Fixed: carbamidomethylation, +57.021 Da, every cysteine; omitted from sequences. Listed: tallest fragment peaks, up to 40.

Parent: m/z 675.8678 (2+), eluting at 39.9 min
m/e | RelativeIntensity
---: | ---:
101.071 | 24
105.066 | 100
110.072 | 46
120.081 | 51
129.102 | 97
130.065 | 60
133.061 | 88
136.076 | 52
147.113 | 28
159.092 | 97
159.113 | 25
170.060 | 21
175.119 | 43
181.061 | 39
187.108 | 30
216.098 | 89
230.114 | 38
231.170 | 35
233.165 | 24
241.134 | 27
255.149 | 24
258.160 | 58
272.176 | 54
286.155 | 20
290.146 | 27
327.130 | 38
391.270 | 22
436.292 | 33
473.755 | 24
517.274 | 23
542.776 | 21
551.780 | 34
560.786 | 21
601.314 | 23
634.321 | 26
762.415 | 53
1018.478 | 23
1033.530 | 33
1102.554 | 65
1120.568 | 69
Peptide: KPPLPGGDPSSSVL, probability 0.90
Mods: none
Elemental formula: C60H99N15O20
Theoretical neutral mass: 1349.7191 Da
Precursor mass error: +1.5 ppm
Cleavages seen: 5 of 13
Neutral mass: 1349.721 Da
Stretches of unproven order: K1-L4, P5-D8, P9-S10, V13-L14
Interpreted peaks:
m/z 231.170: y2
m/z 327.130: PGGD internal
m/z 436.292: b4
m/z 473.755: b10^2
m/z 517.274: b11^2
m/z 551.780: b12-H2O^2
m/z 560.786: b12^2
m/z 601.314: b13-H2O^2
m/z 762.415: b8
m/z 1033.530: b11
m/z 1102.554: b12-H2O
m/z 1120.568: b12

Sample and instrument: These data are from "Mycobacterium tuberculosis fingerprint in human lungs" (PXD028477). The study covers Homo sapiens and Mycobacterium tuberculosis H37Rv. The protein sample was treated with trypsin for digestion. Instrument for these spectra: Q Exactive HF-X.